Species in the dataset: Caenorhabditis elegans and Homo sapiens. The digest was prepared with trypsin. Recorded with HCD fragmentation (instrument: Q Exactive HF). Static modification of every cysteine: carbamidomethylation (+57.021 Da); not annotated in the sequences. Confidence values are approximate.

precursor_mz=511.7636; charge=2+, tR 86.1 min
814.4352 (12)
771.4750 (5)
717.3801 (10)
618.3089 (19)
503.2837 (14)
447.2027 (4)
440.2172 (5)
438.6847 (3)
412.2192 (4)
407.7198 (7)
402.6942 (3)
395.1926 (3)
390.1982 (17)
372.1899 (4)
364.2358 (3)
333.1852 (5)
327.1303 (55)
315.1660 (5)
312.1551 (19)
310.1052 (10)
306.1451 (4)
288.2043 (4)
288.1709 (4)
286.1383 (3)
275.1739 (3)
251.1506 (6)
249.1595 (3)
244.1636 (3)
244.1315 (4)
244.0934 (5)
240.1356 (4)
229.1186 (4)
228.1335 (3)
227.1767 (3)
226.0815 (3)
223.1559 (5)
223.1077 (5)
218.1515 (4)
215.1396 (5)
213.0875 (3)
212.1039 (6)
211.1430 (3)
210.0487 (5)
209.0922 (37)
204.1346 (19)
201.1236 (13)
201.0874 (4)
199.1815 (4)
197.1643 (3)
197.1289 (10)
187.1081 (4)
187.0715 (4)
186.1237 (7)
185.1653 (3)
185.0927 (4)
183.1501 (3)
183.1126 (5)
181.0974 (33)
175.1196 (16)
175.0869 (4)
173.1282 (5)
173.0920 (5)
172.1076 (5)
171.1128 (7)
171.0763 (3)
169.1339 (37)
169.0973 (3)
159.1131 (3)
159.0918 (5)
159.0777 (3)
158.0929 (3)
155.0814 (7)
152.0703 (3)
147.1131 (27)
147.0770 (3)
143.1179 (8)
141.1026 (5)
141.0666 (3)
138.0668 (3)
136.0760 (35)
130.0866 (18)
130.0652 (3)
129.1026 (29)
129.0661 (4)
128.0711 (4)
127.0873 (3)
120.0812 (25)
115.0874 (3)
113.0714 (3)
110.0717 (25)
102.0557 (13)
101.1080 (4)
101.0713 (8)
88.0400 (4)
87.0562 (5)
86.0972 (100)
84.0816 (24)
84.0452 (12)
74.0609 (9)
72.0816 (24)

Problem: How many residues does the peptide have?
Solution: 10 residues in total.

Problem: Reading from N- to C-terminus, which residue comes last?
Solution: K (lysine).

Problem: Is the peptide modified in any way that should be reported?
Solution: Yes, specifically cyclisation to pyroglutamate on the N-terminus.

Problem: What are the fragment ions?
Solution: y1 +K 147.1131, y2 +G 204.1346, y4 +GE 390.1982, y5 +L 503.2837, y6 +D 618.3089, y7 +V 717.3801, y8 +P 814.4352, y8^2 407.7198, b2 +[Gln->pyro-Glu]-QP 209.0922, b3 +P 306.1451, y1-H2O 129.1026, y1-NH3 130.0866, y2-H2O 186.1237, y2-NH3 187.1081, y3-H2O 315.1660, y4-H2O 372.1899, a1 84.0452, a2 181.0974, int(GEG-H2O) 226.0815, int(GEG) 244.0934, int(DLG) 286.1383, int(PVD) 312.1551, imm. V 72.0816, imm. K-NH3 84.0816, imm. L/I 86.0972, imm. D 88.0400, imm. Q 101.0713, imm. K 101.1080, imm. E 102.0557

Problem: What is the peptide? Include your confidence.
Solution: [Gln->pyro-Glu]-QPPVDLGEGK
P(correct): 99%

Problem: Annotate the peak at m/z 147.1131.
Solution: You are looking at y1 at m/z 147.1131, which corresponds to the last residue (K), charge 1+.

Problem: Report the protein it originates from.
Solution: arginine kinase (CELE_F32B5.1, O01854, Caenorhabditis elegans), residues 167 to 176; the same sequence is also encoded elsewhere (other genes: 2).

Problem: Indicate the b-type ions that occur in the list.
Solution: b2 and b3.